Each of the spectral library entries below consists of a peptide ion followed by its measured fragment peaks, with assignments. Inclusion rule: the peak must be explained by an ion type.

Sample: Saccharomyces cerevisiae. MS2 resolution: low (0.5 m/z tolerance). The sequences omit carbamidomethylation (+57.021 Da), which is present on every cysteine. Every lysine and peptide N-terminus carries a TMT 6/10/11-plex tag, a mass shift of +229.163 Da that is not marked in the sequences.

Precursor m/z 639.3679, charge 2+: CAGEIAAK
    (362.22 23) "a1"
    (376.11 39) "y1"
    (390.02 47) "b1"
    (433.32 22) "a2"
    (447.32 65) "y2"
    (461.20 36) "b2"
    (518.43 100) "y3"
    (629.11 19) "b4-18"
    (630.24 85) "prec-18(2+)"
    (631.31 90) "y4"
    (647.47 74) "b4"
    (732.27 13) "a5"
    (760.30 69) "y5 or b5"
    (817.39 70) "y6"
    (818.54 11) "y6+i"
    (831.45 84) "b6"
    (888.66 86) "y7"
    (902.33 38) "b7"
Certainty: 0.99

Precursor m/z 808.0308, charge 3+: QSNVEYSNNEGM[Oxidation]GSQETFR
    (423.08 27) "y3"
    (552.16 25) "y4"
    (636.27 22) "y11(2+)"
    (658.27 23) "b4"
    (680.26 23) "y5"
    (697.90 100) "b10(2+)"
    (736.78 34) "y13(2+)"
    (767.37 21) "y6"
    (950.33 40) "b6"
    (951.32 21) "b6+i"
    (1000.72 42) "b16(2+)"
    (1028.27 47) "y9"
    (1029.22 37) "y9+i"
    (1050.99 23) "b17(2+)"
Certainty: 0.99

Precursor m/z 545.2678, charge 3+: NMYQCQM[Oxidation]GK
    (290.79 8) "y3(2+)"
    (354.82 13) "y4(2+)"
    (376.32 7) "y1"
    (383.82 13) "b4(2+)"
    (433.26 49) "y2"
    (434.59 37) "y5(2+)"
    (463.69 16) "b5(2+)"
    (498.76 9) "y6(2+)"
    (527.64 20) "b6(2+)"
    (580.27 34) "y3"
    (581.43 4) "y3+i"
    (592.67 12) "b7-18(2+) or b7-17(2+)"
    (601.35 100) "b7(2+)"
    (638.22 14) "b3"
    (708.48 7) "y4"
    (766.35 31) "b4"
    (767.33 9) "b4+i"
    (926.28 9) "b5"
Certainty: 0.99